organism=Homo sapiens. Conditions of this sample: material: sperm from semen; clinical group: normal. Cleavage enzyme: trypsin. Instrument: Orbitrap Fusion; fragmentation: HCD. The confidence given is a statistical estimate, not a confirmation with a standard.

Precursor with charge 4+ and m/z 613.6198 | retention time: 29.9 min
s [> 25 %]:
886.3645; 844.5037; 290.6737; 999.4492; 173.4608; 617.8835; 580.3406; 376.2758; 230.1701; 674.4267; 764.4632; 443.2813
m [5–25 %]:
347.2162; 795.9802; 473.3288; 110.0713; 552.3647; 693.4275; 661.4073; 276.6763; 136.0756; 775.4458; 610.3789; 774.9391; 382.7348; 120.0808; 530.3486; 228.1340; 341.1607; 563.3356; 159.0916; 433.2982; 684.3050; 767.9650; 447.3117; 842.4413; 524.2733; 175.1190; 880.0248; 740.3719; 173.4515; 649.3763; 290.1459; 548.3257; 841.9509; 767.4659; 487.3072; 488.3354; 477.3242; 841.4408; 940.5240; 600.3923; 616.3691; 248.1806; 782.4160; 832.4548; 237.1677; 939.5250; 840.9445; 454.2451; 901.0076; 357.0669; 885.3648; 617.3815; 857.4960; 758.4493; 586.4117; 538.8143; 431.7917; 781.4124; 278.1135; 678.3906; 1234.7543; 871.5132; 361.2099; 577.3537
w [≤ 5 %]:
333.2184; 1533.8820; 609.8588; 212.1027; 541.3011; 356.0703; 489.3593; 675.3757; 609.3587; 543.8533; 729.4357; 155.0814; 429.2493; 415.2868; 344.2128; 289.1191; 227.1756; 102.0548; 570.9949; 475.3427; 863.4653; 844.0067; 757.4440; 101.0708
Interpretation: [TMT6plex]-NVHLAPGWLMQLEK[TMT6plex]K[TMT6plex] 0.98
Modifications: a TMT 6/10/11-plex tag on the N-terminus, a TMT 6/10/11-plex tag on K14 and a TMT 6/10/11-plex tag on K15
Error: +2.5 ppm
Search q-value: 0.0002
Species: Homo sapiens
Neutral mass: 2450.450 Da
Annotated peaks: {"y10^2+": 844.5037, "b3^2+": 290.6737, "y6^2+": 617.8835, "b3": 580.3406, "y1": 376.2758, "whole tag": 230.1701, "y7^2+": 674.4267, "b5": 764.4632, "b2": 443.2813, "b4^2+": 347.2162, "y9^2+": 795.9802, "immonium H": 110.0713, "y5^2+": 552.3647, "b4": 693.4275, "b5^2+": 382.7348, "internal-PGW": 341.1607, "y10^3+": 563.3356, "immonium W": 159.0916, "y8^2+ 13C": 767.9650, "y11^2+": 880.0248, "y8^2+": 767.4659, "internal-EK[TMT6plex]": 487.3072, "y4^2+": 488.3354, "internal-LEK[TMT6plex]": 600.3923, "internal-PGWL": 454.2451, "y3^2+": 431.7917, "y6": 1234.7543, "y11-17^2+": 871.5132, "b9^2+ 13C": 609.8588, "b9^2+": 609.3587, "y5-17^2+": 543.8533, "internal-PG": 155.0814, "a2": 415.2868, "b1": 344.2128, "immonium E": 102.0548, "immonium Q": 101.0708}